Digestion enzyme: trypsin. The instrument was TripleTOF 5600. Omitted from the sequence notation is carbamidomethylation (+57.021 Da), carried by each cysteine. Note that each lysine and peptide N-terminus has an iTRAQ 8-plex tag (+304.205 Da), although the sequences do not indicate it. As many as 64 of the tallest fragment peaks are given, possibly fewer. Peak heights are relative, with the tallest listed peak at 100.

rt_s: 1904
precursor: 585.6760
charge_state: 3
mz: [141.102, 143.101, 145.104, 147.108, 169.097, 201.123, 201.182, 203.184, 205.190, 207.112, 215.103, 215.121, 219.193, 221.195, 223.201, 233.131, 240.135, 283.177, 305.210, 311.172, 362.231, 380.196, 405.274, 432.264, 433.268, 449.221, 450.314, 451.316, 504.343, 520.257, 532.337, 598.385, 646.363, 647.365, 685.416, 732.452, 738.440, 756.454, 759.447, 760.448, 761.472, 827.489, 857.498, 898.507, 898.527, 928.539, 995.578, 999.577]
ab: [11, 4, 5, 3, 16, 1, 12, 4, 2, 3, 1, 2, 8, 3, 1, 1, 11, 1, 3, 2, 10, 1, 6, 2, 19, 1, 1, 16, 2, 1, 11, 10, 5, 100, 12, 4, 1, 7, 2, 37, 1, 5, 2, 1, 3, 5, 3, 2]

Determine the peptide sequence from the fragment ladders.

Taking the precursor at m/z 585.6760 with its charge of 3+, we get a neutral mass of 1754.006 Da.

Beginning at water plus a proton (19.018), read the y ions from the C-terminus:
y1 451.316: +432.298 = K(+304.21)
y2 598.385: +147.069 = F
y3 685.416: +87.031 = S
y4 756.454: +71.038 = A
y5 827.489: +71.035 = A
y6 898.527: +71.038 = A
y7 995.578: +97.051 = P
MH+ exceeds the last y ion by 759.44, corresponding to a gap, not read here

Series: b; read from: N-terminus; start: a proton (1.007):
b1 362.231: +361.224 = G with the terminal +304.21
b2 433.268: +71.037 = A
b3 532.337: +99.069 = V
b4 647.365: +115.028 = D
b5 760.448: +113.083 = L/I
b6 857.498: +97.050 = P
b7 928.539: +71.041 = A
b8 999.577: +71.038 = A

So the match is GAVDIPAAASFK, and its mass works out to 1754.019 Da. The mass differences alone cannot distinguish L from I.

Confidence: 99%
Matched peaks: {"451.316": "y1+", "598.385": "y2+", "685.416": "y3+", "756.454": "y4+", "827.489": "y5+", "898.527": "y6+", "995.578": "y7+", "362.231": "b1+", "433.268": "b2+", "532.337": "b3+", "647.365": "b4+", "760.448": "b5+", "857.498": "b6+", "928.539": "b7+", "999.577": "b8+", "738.440": "y4-H2O+", "405.274": "a2+", "504.343": "a3+", "732.452": "a5+", "141.102": "int(PA-CO)", "169.097": "int(PA)", "215.103": "int(VD)", "240.135": "int(PAA)", "311.172": "int(PAAA)", "305.210": "whole tag"}